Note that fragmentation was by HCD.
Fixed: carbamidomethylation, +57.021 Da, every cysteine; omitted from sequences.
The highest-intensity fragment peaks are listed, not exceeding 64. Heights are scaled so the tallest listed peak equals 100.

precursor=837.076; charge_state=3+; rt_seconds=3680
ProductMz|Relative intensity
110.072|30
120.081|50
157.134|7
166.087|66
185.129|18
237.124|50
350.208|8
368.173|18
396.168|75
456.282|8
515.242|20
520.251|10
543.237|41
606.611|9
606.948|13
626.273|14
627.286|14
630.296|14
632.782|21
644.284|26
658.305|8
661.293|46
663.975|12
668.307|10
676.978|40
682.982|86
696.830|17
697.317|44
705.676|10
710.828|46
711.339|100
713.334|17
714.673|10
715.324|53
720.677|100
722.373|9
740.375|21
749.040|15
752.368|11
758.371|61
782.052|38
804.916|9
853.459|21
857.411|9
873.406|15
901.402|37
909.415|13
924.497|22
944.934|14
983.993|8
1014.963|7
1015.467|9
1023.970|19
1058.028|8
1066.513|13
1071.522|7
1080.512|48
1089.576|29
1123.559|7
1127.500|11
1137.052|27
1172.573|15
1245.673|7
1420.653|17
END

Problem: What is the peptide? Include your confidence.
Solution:
* (-17.03)-QFHFTAWPEHGVPYHATGLLAF (0.99)

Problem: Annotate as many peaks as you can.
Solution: 166.09 (y1) | 237.12 (y2) | 350.21 (y3) | 1089.58 (y10) | 1245.67 (y12) | 804.92 (y15(2+)) | 983.99 (y18(2+)) | 396.17 (b3) | 543.24 (b4) | 644.28 (b5) | 715.32 (b6) | 901.40 (b7) | 1127.50 (b9) | 632.78 (b10(2+)) | 661.29 (b11(2+)) | 1420.65 (b12) | 710.83 (b12(2+)) | 909.42 (b15(2+)) | 944.93 (b16(2+)) | 1023.97 (b18(2+)) | 1080.51 (b19(2+)) | 1137.05 (b20(2+)) | 1172.57 (b21(2+)) | 626.27 (b5-H2O) | 697.32 (b6-H2O) | 1014.96 (b18-H2O(2+)) | 368.17 (a3) | 515.24 (a4) | 873.41 (a7) | 157.13 (internal LA-CO) | 185.13 (internal LA) | 520.25 (internal PEHGV) | 627.29 (internal PYHATG) | 110.07 (immonium H) | 120.08 (immonium F) | 1015.47 (b18-H2O(2+) 13C)

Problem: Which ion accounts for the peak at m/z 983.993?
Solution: The ion observed at m/z 983.993 is y18(2+). It represents the last 18 residues (TAWPEHGVPYHATGLLAF), charge 2+.

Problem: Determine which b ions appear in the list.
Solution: b3, b4, b5, b6, b7, b9, b10, b11, b12, b15, b16, b18, b19, b20 and b21.

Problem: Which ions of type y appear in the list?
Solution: y1, y2, y3, y10, y12, y15 and y18.